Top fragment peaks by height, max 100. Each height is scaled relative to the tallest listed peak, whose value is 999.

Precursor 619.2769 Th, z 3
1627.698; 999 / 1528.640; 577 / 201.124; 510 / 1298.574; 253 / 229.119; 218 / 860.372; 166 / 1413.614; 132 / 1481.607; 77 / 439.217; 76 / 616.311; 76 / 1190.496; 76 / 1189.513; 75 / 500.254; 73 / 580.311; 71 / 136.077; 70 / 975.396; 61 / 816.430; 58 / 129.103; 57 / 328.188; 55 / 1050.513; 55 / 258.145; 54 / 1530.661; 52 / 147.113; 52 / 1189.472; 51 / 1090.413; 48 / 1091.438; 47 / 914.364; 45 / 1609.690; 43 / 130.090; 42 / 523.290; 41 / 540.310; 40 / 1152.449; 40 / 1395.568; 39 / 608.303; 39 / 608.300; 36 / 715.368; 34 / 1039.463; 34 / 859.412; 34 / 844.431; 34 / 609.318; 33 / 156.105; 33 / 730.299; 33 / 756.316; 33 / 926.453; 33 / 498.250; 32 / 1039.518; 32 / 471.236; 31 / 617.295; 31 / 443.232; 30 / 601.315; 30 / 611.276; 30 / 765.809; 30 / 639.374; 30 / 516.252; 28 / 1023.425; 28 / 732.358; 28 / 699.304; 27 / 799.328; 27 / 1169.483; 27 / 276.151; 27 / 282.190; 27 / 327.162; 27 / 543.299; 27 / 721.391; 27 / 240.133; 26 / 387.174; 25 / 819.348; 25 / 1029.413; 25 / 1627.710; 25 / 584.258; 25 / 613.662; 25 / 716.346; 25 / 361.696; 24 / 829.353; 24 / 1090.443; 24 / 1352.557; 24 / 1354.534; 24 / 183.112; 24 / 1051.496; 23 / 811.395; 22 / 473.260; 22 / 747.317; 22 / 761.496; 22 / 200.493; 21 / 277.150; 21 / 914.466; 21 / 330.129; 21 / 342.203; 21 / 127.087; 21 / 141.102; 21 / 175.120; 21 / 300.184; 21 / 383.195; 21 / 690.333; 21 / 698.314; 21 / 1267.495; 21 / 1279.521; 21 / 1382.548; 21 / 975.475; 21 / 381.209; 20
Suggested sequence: DLVDDIRGDTSDDYEK (99%)
PTMs: none | Theoretical neutral mass: 1854.8119 Da | Cleavages seen: 9 of 15 | Protein match: Annexin (TASK_LOCUS6160, A0A0R3W7B6) | Location: 311-326 | Observed mass: 1854.809 Da
Assignments:
147.11,y1
276.15,y2
439.22,y3
756.32,y6
1029.41,y9
1298.57,y11
1413.61,y12
1528.64,y13
1627.71,y14
229.12,b2
328.19,b3
129.10,y1-18
258.15,y2-18
584.26,y10-18(2+)
698.31,y12-18(2+)
1609.69,y14-18
201.12,a2
330.13,int. VDD
136.08,immonium Y

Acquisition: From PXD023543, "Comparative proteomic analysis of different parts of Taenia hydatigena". The sample was prepared from Taenia hydatigena. The sample was digested using trypsin. MS instrument: TripleTOF 5600.